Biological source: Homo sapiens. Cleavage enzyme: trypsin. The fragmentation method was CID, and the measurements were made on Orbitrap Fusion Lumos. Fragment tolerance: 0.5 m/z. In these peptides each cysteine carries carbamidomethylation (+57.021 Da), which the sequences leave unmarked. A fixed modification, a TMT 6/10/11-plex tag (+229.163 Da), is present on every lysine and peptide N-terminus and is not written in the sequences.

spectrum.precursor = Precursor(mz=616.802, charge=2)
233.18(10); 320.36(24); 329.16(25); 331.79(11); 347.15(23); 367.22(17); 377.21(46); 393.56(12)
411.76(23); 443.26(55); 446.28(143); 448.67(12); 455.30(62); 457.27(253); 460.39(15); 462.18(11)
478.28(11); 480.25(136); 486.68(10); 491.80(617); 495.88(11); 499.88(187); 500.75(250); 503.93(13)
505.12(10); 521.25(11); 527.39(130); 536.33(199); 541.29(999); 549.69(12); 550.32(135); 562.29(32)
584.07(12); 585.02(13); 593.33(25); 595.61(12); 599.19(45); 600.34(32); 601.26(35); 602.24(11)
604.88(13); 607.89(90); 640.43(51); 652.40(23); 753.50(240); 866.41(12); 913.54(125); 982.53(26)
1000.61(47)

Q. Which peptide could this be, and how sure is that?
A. HLCICSVD (0.99)

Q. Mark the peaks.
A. 541.29 [b7-H2O 2+] | 491.80 [b6-H2O 2+] | 457.27 [b5 2+] | 500.75 [b6 2+] | 753.50 [b4] | 480.25 [y4] | 550.32 [b7 2+] | 913.54 [b5] | 607.89 [precursor-H2O 2+] | 640.43 [b3] | 1000.61 [b6] | 982.53 [b6-H2O] | 593.33 [y5] | 320.36 [y3] | 233.18 [y2]

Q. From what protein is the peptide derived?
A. Exosome complex exonuclease RRP44 (DIS3, Q9Y2L1), residues 472 to 479.